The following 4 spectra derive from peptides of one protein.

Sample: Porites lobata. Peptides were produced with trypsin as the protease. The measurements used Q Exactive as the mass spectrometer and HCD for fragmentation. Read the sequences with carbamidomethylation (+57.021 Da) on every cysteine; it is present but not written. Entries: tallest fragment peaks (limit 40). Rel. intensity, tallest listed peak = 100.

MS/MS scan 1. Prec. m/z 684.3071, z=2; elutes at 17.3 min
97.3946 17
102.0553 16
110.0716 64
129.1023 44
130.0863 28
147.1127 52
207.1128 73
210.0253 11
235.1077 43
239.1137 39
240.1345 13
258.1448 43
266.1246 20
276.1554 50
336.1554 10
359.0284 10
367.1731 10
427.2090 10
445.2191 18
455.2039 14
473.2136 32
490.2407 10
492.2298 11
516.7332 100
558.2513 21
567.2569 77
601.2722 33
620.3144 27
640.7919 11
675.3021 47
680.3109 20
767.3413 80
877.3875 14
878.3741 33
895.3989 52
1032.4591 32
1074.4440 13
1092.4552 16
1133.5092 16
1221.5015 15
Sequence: SFTHQSSTSEEK 0.99
Explained peaks:
mz,ion
102.06,imm. E
110.07,imm. H
129.10,y1-H2O
130.09,y1-NH3
147.11,y1
207.11,a2
235.11,b2
239.11,internal-TH
258.14,y2-H2O
266.12,internal-HQ
276.16,y2
336.16,b3
367.17,internal-THQ
445.22,a4
455.20,b4-H2O
473.21,b4
492.23,y4
516.73,y9 2+
558.25,y10-H2O 2+
567.26,y10 2+
601.27,b5
640.79,y11 2+
675.30,precursor-H2O 2+
680.31,y6
767.34,y7
877.39,y8-H2O
878.37,y8-NH3
895.40,y8
1032.46,y9
1074.44,b10-H2O
1092.46,b10
1133.51,y10
1221.50,b11

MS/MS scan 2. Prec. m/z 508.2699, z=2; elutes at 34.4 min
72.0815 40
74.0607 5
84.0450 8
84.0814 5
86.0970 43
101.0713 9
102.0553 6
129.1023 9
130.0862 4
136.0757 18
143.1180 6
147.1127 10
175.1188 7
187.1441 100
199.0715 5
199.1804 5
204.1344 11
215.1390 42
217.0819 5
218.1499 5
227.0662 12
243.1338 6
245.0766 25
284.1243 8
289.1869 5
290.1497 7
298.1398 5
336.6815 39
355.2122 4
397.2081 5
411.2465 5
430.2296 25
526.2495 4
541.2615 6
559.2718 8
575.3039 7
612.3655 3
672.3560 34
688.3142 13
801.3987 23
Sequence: TLIEEPEGK 0.99
Explained peaks:
mz,ion
74.06,a1
84.05,imm. E-H2O
84.08,imm. K-NH3
86.10,imm. L/I
102.06,imm. E
129.10,y1-H2O
130.09,y1-NH3
147.11,y1
187.14,a2
204.13,y2
215.14,b2
243.13,internal-IE
284.12,internal-PEG
430.23,y4
541.26,y5-H2O
559.27,y5
688.31,y6
801.40,y7

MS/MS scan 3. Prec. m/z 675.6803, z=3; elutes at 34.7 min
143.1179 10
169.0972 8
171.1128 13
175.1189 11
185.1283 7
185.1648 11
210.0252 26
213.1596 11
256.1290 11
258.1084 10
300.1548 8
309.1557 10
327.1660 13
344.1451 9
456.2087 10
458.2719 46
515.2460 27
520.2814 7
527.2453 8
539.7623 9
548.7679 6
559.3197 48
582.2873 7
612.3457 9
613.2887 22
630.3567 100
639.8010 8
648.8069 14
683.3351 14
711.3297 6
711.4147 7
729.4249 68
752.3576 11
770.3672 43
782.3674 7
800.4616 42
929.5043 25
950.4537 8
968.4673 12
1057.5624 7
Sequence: KEGEAPASPTQEAVATPVSR 0.99
Explained peaks:
mz,ion
143.12,internal-AV-CO
169.10,internal-AP
171.11,internal-AV
175.12,y1
256.13,internal-PAS
258.11,internal-QE
300.15,internal-EAV
309.16,internal-PTQ-H2O
327.17,internal-PTQ
456.21,internal-PTQE
458.27,y4
515.25,b5
520.28,y10-H2O 2+
527.25,internal-PTQEA
539.76,b11-H2O 2+
548.77,b11 2+
559.32,y5
582.29,internal-PASPTQ
612.35,y6-H2O
613.29,b12 2+
630.36,y6
639.80,b13-H2O 2+
648.81,b13 2+
683.34,b7
711.41,y7-H2O
729.42,y7
752.36,b8-H2O
770.37,b8
800.46,y8
929.50,y9
950.45,b10-H2O
968.47,b10
1057.56,y10

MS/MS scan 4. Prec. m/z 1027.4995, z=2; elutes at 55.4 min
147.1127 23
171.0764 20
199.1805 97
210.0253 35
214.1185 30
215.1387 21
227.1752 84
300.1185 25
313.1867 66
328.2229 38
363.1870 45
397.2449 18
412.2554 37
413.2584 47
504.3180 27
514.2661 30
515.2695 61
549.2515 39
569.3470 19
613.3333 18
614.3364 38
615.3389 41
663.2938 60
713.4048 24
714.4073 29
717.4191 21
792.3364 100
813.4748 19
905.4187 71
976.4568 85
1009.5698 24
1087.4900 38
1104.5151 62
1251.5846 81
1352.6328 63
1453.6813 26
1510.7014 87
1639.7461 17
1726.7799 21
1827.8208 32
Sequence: IITSEGTTFQAIENGESEK 0.99
Explained peaks:
mz,ion
147.11,y1
199.18,a2
215.14,internal-IT
227.18,b2
313.19,internal-QAI
328.22,b3
363.19,y3
397.24,b4-H2O
549.25,y5
663.29,y6
792.34,y7
905.42,y8
976.46,y9
1087.49,y10-NH3
1104.52,y10
1251.58,y11
1352.63,y12
1453.68,y13
1510.70,y14
1639.75,y15
1726.78,y16
1827.82,y17

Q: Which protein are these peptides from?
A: Lethal giant larvae (PLOB_00004736, A0ABN8NB81).

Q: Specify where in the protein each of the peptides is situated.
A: TLIEEPEGK (429-437), KEGEAPASPTQEAVATPVSR (672-691), SFTHQSSTSEEK (1062-1073), IITSEGTTFQAIENGESEK (1119-1137).

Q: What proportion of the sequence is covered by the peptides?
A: 60 of 1138 residues, which is 5%.